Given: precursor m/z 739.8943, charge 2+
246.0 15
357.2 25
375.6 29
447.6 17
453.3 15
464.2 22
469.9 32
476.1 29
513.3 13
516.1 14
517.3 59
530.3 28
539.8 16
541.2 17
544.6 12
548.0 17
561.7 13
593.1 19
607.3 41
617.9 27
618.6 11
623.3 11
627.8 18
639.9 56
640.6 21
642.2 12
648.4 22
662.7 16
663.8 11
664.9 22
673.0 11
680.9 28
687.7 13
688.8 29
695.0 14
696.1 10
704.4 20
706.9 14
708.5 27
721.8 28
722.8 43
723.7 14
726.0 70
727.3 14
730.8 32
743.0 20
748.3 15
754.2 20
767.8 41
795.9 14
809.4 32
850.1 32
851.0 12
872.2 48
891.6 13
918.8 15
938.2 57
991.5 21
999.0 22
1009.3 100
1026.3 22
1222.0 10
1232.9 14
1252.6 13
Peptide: INEIAETTPYLSK - 0.99
Molecular formula: C66H107N15O23; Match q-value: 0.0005; Organism: Trichococcus patagoniensis; Residues the ladder does not order: I1-E3, P9-K13
Marked peaks: [(357.2, "b3"), (469.9, "y8(2+) or b4"), (513.3, "a5"), (541.2, "b5"), (561.7, "y10(2+)"), (607.3, "y5"), (708.5, "y6"), (730.8, "precursor-H2O(2+)"), (754.2, "b7-NH3"), (809.4, "y7"), (872.2, "b8"), (938.2, "y8"), (1009.3, "y9")]

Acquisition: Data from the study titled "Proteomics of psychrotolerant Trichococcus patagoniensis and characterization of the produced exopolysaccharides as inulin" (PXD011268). Organism of origin: Trichococcus patagoniensis. Experimental condition: strain: DSM 18806T; material: cells; treatment: growth at 30 °C; extract: French press lysate, in-gel tryptic digest; fraction: gel slice b. Enzyme: trypsin. Acquisition: CID on LTQ Orbitrap. Low-resolution MS/MS; allow 0.5 m/z on fragment masses.